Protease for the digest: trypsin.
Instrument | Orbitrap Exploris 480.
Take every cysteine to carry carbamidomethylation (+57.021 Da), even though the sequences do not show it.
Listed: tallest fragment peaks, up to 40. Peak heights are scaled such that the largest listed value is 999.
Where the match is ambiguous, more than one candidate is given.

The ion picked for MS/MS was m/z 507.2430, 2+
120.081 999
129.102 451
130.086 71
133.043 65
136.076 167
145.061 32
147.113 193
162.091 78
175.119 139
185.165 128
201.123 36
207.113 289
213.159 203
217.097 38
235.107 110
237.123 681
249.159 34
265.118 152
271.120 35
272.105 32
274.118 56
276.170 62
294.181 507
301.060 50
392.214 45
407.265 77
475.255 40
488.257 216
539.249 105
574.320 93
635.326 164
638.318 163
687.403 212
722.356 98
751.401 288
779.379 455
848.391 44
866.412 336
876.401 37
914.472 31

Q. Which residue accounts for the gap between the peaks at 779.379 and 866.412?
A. The peaks are 87.033 apart, matching serine (S) with residue mass 87.032.

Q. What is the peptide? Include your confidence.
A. FSGSFGQQR
Posterior probability: 99%

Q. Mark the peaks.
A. imm F = 120.081, y7 = 779.379, y8 = 866.412, a2 = 207.113, y4 = 488.257, y5 = 635.326, y1 = 175.119, b2 = 235.107, y6 = 722.356, b3-18 = 274.118, b2-18 = 217.097, int. SG = 145.061